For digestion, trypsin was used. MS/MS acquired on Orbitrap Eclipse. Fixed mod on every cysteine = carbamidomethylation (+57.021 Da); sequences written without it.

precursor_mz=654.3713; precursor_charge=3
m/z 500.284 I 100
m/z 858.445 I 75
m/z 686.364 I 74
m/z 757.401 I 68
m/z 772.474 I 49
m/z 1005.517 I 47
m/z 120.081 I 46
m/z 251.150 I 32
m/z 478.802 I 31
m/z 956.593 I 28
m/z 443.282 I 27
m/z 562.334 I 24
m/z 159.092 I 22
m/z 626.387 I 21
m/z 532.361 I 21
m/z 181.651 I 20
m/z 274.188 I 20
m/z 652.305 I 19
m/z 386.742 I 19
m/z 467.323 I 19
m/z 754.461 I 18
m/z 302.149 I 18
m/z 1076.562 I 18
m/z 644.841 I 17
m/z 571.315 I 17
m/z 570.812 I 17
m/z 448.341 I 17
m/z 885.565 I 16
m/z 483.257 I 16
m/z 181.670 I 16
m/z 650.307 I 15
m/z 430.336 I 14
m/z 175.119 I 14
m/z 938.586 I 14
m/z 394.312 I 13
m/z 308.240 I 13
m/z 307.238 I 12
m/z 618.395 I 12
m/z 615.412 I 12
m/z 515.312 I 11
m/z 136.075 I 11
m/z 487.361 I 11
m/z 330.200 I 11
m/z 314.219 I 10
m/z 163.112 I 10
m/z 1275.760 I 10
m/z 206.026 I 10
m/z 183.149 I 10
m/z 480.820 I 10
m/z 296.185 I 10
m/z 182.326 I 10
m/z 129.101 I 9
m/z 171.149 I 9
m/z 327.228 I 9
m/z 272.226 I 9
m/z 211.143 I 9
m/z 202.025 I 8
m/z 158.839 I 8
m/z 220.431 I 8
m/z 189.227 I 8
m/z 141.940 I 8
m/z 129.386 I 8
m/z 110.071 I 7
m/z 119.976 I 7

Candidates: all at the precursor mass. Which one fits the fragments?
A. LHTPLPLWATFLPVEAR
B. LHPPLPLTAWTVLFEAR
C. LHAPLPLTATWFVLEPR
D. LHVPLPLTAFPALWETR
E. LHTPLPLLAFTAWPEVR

E: LHTPLPLLAFTAWPEVR.

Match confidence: high
Peak labels: 500.284: y4, 858.445: y7, 686.364: y5, 757.401: y6, 772.474: b7, 1005.517: y8, 120.081: F immonium, 251.150: b2, 478.802: b9++, 956.593: b9, 443.282: b8++, 562.334: b5, 159.092: W immonium, 274.188: y2, 386.742: b7++, 754.461: b7-H2O, 1076.562: y9, 885.565: b8, 483.257: y4-NH3, 175.119: y1, 938.586: b9-H2O, 330.200: b6++, 1275.760: b12, 183.149: internal PL-CO, 211.143: internal PL, 110.071: H immonium